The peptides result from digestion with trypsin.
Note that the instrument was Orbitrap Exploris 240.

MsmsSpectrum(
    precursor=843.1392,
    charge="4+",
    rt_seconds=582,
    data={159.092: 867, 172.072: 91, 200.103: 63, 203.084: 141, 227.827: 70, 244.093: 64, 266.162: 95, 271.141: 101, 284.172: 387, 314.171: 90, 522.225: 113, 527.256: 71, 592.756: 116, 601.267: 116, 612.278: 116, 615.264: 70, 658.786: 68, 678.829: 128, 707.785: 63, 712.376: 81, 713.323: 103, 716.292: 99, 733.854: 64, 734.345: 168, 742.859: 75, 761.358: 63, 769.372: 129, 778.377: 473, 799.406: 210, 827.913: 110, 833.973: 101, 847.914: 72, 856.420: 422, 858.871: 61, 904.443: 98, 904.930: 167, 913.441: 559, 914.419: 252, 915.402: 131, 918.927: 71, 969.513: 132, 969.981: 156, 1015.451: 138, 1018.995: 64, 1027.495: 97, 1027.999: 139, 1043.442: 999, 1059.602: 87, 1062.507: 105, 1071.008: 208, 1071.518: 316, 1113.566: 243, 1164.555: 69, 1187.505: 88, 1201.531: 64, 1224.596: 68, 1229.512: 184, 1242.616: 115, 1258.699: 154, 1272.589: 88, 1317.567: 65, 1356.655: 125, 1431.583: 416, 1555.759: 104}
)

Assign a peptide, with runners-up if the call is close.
{"YRYETSNEWSDINGVAQNEGSGISGKQDHK": "99%"}

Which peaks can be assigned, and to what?
159.09 = immonium W, 172.07 = int. NG, 200.10 = y(3)^2, 244.09 = int. NE, 266.16 = y(2)-H2O, 271.14 = int. NGV, 284.17 = y(2), 522.23 = b(8)^2, 527.26 = y(4), 612.28 = b(4), 615.26 = b(9)^2, 658.79 = b(10)^2, 678.83 = y(13)^2, 707.79 = b(11)-NH3^2, 712.38 = y(6), 713.32 = b(5), 716.29 = b(11)^2, 733.85 = y(14)-H2O^2, 734.35 = y(14)-NH3^2, 742.86 = y(14)^2, 769.37 = y(15)-H2O^2, 778.38 = y(15)^2, 799.41 = y(7), 827.91 = y(16)^2, 847.91 = y(17)-NH3^2, 856.42 = y(17)^2, 904.44 = y(18)-H2O^2, 904.93 = y(18)-NH3^2, 913.44 = y(18)^2, 969.51 = y(9), 969.98 = y(19)^2, 1015.45 = a(8), 1019.00 = y(20)-NH3^2, 1027.50 = y(20)^2, 1028.00 = y(20)^2 iso1, 1043.44 = b(8), 1062.51 = y(21)-NH3^2, 1071.01 = y(21)^2, 1071.52 = y(21)^2 iso1, 1113.57 = y(11), 1201.53 = a(9), 1224.60 = y(12)-H2O, 1229.51 = b(9), 1242.62 = y(12), 1356.66 = y(13), 1431.58 = b(11), 1555.76 = y(15)

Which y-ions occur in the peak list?
y2, y3, y4, y6, y7, y9, y11, y12, y13, y14, y15, y16, y17, y18, y19, y20 and y21.

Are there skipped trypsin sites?
Yes; the enzyme missed 2, after R2 and K26.